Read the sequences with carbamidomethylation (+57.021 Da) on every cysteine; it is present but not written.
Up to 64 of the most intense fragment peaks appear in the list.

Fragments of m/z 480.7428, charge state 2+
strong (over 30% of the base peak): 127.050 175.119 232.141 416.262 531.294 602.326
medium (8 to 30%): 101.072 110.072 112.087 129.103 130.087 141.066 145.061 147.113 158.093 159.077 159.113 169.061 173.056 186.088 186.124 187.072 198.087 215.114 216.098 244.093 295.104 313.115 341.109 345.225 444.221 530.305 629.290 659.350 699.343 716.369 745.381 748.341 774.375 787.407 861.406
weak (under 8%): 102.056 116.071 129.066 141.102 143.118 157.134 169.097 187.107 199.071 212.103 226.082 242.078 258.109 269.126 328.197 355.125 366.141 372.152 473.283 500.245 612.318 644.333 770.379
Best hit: VSDEGGGIAR, 0.99
Share of listed intensity explained: 31%; Bond coverage: 7 of 9; Neutral mass: 959.471 Da; Order not fixed by the main ion series: G7-A9
Fragment matches: 416.262 [y4], 175.119 [y1], 530.305 [y6], 158.093 [y1-NH3], 659.350 [y7], 861.406 [y9], 774.375 [y8], 159.113 [a2], 244.093 [int EGG], 112.087 [imm(R-NH3)], 226.082 [int EGG-H2O], 187.107 [b2], 169.097 [b2-H2O], 102.056 [imm(E)], 473.283 [y5]

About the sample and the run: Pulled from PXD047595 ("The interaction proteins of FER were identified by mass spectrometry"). Taxonomy: Arabidopsis thaliana. Sample conditions: genotype: FER-GFP transgenic; treatment: FER-GFP pull-down. Proteolysis was carried out with trypsin. Instrument and fragmentation method: Q Exactive Plus, HCD.